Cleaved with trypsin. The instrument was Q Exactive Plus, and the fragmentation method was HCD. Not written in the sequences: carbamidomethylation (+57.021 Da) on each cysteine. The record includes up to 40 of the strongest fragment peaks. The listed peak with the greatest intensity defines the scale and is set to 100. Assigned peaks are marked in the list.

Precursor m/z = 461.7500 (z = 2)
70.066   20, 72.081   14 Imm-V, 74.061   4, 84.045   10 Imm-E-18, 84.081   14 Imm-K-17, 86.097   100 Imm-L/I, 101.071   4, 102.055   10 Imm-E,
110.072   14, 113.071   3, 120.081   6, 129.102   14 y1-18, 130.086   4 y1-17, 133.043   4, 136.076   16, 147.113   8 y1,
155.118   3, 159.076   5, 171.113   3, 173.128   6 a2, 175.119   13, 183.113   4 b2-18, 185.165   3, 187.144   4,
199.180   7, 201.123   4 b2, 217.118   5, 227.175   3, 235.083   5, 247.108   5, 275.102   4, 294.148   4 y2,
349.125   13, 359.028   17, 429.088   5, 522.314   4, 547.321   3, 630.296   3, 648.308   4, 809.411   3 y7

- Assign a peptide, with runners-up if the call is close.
  LSESVLM[Oxidation]K
Confidence in the match: 98%

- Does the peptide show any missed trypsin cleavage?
  None present.

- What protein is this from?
  Serine/threonine-protein kinase BRSK1 (Brsk1, Q5RJI5), residues 70 to 77 (not unique: other genes encoding it, 1).